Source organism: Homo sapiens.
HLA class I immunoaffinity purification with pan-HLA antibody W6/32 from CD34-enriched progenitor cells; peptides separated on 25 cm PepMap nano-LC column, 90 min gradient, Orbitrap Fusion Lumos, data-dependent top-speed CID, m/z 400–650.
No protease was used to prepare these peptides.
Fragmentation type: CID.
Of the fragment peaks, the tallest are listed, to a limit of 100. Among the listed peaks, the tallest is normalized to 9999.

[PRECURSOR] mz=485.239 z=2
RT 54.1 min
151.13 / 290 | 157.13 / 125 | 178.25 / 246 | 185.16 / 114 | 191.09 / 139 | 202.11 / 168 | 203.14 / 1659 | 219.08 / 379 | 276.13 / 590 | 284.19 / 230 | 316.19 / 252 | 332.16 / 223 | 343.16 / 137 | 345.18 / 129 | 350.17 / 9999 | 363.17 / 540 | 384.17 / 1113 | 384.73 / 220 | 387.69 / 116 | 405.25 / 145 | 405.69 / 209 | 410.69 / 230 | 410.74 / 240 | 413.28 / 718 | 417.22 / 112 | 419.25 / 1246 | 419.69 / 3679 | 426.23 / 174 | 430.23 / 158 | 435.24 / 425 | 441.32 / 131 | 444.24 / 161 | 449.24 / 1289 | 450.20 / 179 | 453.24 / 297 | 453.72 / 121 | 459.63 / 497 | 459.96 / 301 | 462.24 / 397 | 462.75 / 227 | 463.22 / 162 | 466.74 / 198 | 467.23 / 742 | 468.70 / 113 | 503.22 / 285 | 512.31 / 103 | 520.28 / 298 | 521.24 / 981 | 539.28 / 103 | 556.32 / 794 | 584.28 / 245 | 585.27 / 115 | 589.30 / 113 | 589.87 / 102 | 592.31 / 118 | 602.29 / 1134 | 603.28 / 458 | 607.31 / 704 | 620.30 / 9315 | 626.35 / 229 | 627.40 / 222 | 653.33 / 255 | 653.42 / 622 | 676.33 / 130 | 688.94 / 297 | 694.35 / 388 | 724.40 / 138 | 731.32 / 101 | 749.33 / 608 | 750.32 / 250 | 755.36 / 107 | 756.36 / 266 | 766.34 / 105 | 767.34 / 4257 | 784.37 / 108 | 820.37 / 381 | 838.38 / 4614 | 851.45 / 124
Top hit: FQSSAVM[Oxidation]AL (0.95)
Elemental formula: C42H68N10O14S
Neutral mass: 968.463 Da
Identified fragments: 203.14 [y2], 350.17 [y3], 449.24 [y4], 520.28 [y5], 607.31 [y6], 694.35 [y7], 276.13 [b2], 363.17 [b3], 450.20 [b4], 521.24 [b5], 620.30 [b6], 767.34 [b7], 838.38 [b8], 332.16 [y3-18], 589.30 [y6-18], 676.33 [y7-18], 503.22 [b5-18], 602.29 [b6-18], 749.33 [b7-18], 750.32 [b7-17], 820.37 [b8-18], 592.31 [a6], 453.24 [prec-64^2+], 191.09 [int(M[Oxidation]A-28)], 219.08 [int(M[Oxidation]A)], 345.18 [int(SSAV)]